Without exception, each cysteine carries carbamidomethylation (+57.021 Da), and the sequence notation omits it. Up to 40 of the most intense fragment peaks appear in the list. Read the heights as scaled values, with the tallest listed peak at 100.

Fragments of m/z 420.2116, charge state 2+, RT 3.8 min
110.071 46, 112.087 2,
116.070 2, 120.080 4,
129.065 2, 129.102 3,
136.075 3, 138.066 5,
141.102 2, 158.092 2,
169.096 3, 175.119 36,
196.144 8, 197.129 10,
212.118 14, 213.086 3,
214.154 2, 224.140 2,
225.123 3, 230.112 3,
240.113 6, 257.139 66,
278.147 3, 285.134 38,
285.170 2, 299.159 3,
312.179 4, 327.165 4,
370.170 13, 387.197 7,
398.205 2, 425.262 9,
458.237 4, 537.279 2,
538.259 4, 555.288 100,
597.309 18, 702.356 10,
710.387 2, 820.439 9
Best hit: HFPAPDR (0.99)
Theoretical neutral mass: 838.4086 Da; Error: +0.1 ppm; Share of listed intensity explained: 75%; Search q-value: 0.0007; Neutral mass: 838.409 Da; Order taken from the database: P5-D6
Ions assigned:
175.119	y1
387.197	y3
458.237	y4
555.288	y5
278.147	y5++
702.356	y6
285.134	b2
158.092	y1-NH3
370.170	y3-NH3
537.279	y5-H2O
538.259	y5-NH3
257.139	a2
141.102	int. PA-CO
169.096	int. PA
213.086	int. PD
110.071	imm(H)
112.087	imm(R-NH3)
120.080	imm(F)

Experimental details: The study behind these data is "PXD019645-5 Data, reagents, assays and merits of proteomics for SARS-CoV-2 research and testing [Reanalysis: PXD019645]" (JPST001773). Digested with trypsin. The spectra were recorded on Orbitrap Fusion Lumos.